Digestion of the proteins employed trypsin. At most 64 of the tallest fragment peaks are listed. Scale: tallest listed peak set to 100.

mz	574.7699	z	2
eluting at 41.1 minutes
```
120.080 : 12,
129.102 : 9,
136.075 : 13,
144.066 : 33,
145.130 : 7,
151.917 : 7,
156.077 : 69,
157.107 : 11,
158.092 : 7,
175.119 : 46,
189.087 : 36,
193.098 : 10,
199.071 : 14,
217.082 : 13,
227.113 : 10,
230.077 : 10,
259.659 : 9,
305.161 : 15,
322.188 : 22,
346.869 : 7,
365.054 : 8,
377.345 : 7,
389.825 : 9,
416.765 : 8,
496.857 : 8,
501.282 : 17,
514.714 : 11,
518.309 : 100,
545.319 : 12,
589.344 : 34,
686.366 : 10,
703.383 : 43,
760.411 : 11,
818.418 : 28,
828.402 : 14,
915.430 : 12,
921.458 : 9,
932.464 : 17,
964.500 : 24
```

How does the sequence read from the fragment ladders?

The precursor at m/z 574.7699, charge 2+, has a neutral mass of 1147.525 Da.

The y series goes from the C-terminus, and its starting value is water plus a proton (19.018):
y1 175.119: +156.101 = R
y2 322.188: +147.069 = F
y4 518.309: +196.121 = a gap consistent with P + V
y5 589.344: +71.035 = A
y6 703.383: +114.039 = N
y7 818.418: +115.035 = D
y8 932.464: +114.046 = N
Delta (MH+ - last y): 216.07 = a gap consistent with D + T, or E + S

Putting the steps together: {216.07}NDNA{196.121}FR. This is not a full sequence.

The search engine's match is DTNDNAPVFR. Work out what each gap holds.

216.07 = DT (calculated 216.075)
196.121 = PV (calculated 196.121)
The peptide's calculated mass is 1147.526 Da.

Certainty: 99%
Annotation: F immonium (120.08); y1-H2O+ (157.11); y1-NH3+ (158.09); y1+ (175.12); a2+ (189.09); b2-H2O+ (199.07); b2+ (217.08); ND internal (230.08); y2-NH3+ (305.16); y2+ (322.19); y4-NH3+ (501.28); y4+ (518.31); y5+ (589.34); y6-NH3+ (686.37); y6+ (703.38); y7+ (818.42); y8-NH3+ (915.43); y8+ (932.46)